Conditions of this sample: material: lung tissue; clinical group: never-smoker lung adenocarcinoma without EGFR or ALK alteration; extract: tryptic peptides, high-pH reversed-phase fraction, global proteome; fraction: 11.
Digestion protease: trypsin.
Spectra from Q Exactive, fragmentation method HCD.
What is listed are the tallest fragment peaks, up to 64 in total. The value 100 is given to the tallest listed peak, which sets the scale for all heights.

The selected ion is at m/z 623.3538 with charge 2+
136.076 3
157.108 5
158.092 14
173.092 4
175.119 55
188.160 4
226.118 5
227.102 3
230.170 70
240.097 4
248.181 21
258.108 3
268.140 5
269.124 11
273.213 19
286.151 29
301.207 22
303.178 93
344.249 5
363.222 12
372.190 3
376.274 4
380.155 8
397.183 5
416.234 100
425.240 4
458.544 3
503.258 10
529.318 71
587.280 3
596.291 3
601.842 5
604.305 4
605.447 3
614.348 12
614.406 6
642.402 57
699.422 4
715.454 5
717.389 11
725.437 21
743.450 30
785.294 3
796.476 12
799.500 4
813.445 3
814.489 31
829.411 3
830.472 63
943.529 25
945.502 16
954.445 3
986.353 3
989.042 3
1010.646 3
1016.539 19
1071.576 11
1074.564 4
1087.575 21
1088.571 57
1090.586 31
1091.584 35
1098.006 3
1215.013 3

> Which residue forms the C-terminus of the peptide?
R = arginine.

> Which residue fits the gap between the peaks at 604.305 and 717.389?
Here the gap is 113.084, a match for leucine or isoleucine (L/I) with its residue mass of 113.084.

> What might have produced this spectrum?
[+229.1629]-ADLLTAEQR (99%)

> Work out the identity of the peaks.
175.12: y1, 303.18: y2, 503.26: y4, 604.31: y5, 717.39: y6, 830.47: y7, 945.50: y8, 301.21: b1, 416.23: b2, 529.32: b3, 642.40: b4, 743.45: b5, 814.49: b6, 943.53: b7, 157.11: y1-H2O, 158.09: y1-NH3, 286.15: y2-NH3, 587.28: y5-NH3, 813.45: y7-NH3, 725.44: b5-H2O, 796.48: b6-H2O, 273.21: a1, 614.41: a4, 715.45: a5, 614.35: precursor-H2O++, 173.09: internal TA, 240.10: internal EQ-H2O, 258.11: internal EQ, 230.17: tag ion

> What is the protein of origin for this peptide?
Large subunit GTPase 1 homolog (LSG1, Q9H089), residues 214 to 222.

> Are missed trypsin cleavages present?
Zero missed sites.

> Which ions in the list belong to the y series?
y1, y2, y4, y5, y6, y7 and y8.